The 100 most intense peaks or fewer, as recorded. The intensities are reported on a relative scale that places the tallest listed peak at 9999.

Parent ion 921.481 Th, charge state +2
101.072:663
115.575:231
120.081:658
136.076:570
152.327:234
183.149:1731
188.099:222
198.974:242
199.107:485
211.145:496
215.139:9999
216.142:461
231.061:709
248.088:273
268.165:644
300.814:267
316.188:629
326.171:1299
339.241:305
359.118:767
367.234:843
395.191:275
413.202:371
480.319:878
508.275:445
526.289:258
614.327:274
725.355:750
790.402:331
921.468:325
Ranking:
1. DDQPIGVIPIDSIYTPV - likely, 75%
Peak annotations: 215.139 [y2]; 316.188 [y3]; 231.061 [b2]; 359.118 [b3]; 725.355 [b7]; 183.149 [internal PI-CO]; 199.107 [internal TP]; 211.145 [internal PI]; 268.165 [internal PIG]; 326.171 [internal PID]; 367.234 [internal PIGV]; 413.202 [internal PIDS]; 480.319 [internal PIGVI]; 526.289 [internal PIDSI]; 101.072 [imm Q]; 136.076 [imm Y]; 216.142 [y2 isotope]

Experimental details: In terms of species, the sample is from Bacillus subtilis subsp. subtilis str. 168. Recorded for this sample: strain: 168. Protein cleavage by trypsin. Recorded on Q Exactive.